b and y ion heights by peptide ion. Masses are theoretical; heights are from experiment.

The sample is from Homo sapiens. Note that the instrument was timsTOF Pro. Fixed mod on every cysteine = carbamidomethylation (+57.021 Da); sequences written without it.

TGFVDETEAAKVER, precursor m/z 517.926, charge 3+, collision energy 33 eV
BEGIN PEAKS
1246.627  13 "y11"
1147.559  41 "y10"
1032.532  55 "y9"
903.489  100 "y8"
802.442  69 "y7"
673.399  46 "y6"
624.809  73 "b12(2+)"
623.817  95 "y11(2+)"
602.362  45 "y5"
574.283  52 "y10(2+)"
531.325  53 "y4"
516.770  48 "y9(2+)"
452.248  96 "y8(2+)"
401.725  89 "y7(2+)"
306.145  41 "b3"
END PEAKS

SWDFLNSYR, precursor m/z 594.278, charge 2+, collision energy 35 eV
BEGIN PEAKS
914.437  100 "y7"
799.410  79 "y6"
652.341  67 "y5"
539.257  54 "y4"
425.214  20 "y3"
389.146  49 "b3"
274.119  65 "b2"
END PEAKS

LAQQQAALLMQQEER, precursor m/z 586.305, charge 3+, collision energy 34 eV
BEGIN PEAKS
1316.663  10 "y11"
1117.567  26 "y9"
1046.530  5 "y8"
933.446  33 "y7"
824.462  54 "b8"
820.362  40 "y6"
711.378  87 "b7"
689.321  27 "y5"
640.341  26 "b6"
569.304  32 "b5"
561.263  32 "y4"
441.246  30 "b4"
433.204  100 "y3"
313.187  29 "b3"
304.162  4 "y2"
END PEAKS

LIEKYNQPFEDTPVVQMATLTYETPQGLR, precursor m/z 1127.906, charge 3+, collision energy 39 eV
BEGIN PEAKS
1406.691  50 "b24(2+)"
1356.167  56 "b23(2+)"
1278.669  54 "y11"
1210.114  19 "b21(2+)"
1177.621  49 "y10"
1064.537  37 "y9"
1052.525  58 "b18(2+)"
1017.006  100 "b17(2+)"
963.489  20 "y8"
952.501  80 "y17(2+)"
951.486  73 "b16(2+)"
889.478  60 "b7"
800.426  69 "y7"
671.383  93 "y6"
570.336  100 "y5"
END PEAKS

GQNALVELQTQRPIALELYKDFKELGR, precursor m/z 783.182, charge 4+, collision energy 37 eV
BEGIN PEAKS
1268.700  46 "y10"
1155.616  49 "y9"
992.552  54 "y8"
974.554  95 "y16(2+)"
864.457  26 "y7"
774.928  100 "b14(2+)"
712.362  66 "b7"
699.375  84 "y11(2+)"
602.362  33 "y5"
578.311  60 "y9(2+)"
484.251  39 "b5"
371.167  99 "b4"
345.224  44 "y3"
300.130  49 "b3"
232.140  72 "y2"
END PEAKS

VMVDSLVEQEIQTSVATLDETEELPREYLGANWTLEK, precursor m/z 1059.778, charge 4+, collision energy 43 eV
BEGIN PEAKS
1497.241  62 "y26(2+)"
1382.687  86 "y24(2+)"
1289.637  61 "y22(2+)"
1254.119  77 "y21(2+)"
1203.595  86 "y20(2+)"
1147.053  80 "y19(2+)"
1130.540  45 "b10"
1089.539  74 "y18(2+)"
1025.018  51 "y17(2+)"
1001.497  48 "b9"
918.468  50 "y8"
909.973  82 "y15(2+)"
873.439  20 "b8"
845.452  63 "y14(2+)"
790.409  92 "y6"
788.910  75 "y13(2+)"
744.396  55 "b7"
645.328  100 "b6"
389.239  81 "y3"
END PEAKS

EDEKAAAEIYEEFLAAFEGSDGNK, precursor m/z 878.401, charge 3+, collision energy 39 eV
BEGIN PEAKS
1384.638  11 "y13"
1378.601  12 "b12"
1249.558  11 "b11"
1120.516  8 "b10"
1108.527  24 "y11"
995.457  21 "y18(2+)"
995.443  11 "y10"
957.452  12 "b9"
924.406  100 "y9"
855.399  22 "b15(2+)"
853.369  23 "y8"
844.368  21 "b8"
819.880  37 "b14(2+)"
763.338  32 "b13(2+)"
715.326  19 "b7"
706.300  27 "y7"
692.823  19 "y13(2+)"
689.804  38 "b12(2+)"
644.289  18 "b6"
625.283  23 "b11(2+)"
577.258  45 "y6"
573.251  42 "b5"
560.761  23 "b10(2+)"
554.767  21 "y11(2+)"
520.236  30 "y5"
479.230  39 "b9(2+)"
433.204  39 "y4"
318.177  33 "y3"
261.156  18 "y2"
END PEAKS

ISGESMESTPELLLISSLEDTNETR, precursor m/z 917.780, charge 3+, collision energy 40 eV
BEGIN PEAKS
1487.730  14 "b14"
1374.646  41 "b13"
1264.602  61 "y11"
1261.562  31 "b12"
1151.517  54 "y10"
1148.478  100 "b11"
1064.485  62 "y9"
977.453  7 "y8"
922.382  24 "b9"
915.478  66 "y16(2+)"
864.369  56 "y7"
821.335  19 "b8"
735.327  41 "y6"
734.303  88 "b7"
632.804  83 "y11(2+)"
620.300  70 "y5"
605.260  49 "b6"
576.262  81 "y10(2+)"
519.252  57 "y4"
474.219  63 "b5"
405.209  52 "y3"
276.167  79 "y2"
END PEAKS

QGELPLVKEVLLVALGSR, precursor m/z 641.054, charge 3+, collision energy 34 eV
BEGIN PEAKS
1493.941  56 "y14"
1206.709  7 "b11"
1184.736  39 "y11"
1056.641  32 "y10"
927.599  66 "y9"
828.530  44 "y8"
747.474  52 "y14(2+)"
715.446  57 "y7"
642.406  78 "y12(2+)"
602.362  53 "y6"
503.294  100 "y5"
433.261  45 "b8(2+)"
432.257  39 "y4"
319.172  60 "y3"
315.130  70 "b3"
END PEAKS

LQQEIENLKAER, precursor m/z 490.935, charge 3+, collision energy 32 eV
BEGIN PEAKS
1101.590  46 "y9"
972.547  49 "y8"
859.463  57 "y7"
730.421  100 "y6"
616.378  75 "y5"
503.294  46 "y4"
499.251  51 "b4"
430.235  74 "y7(2+)"
375.199  73 "y3"
304.162  45 "y2"
END PEAKS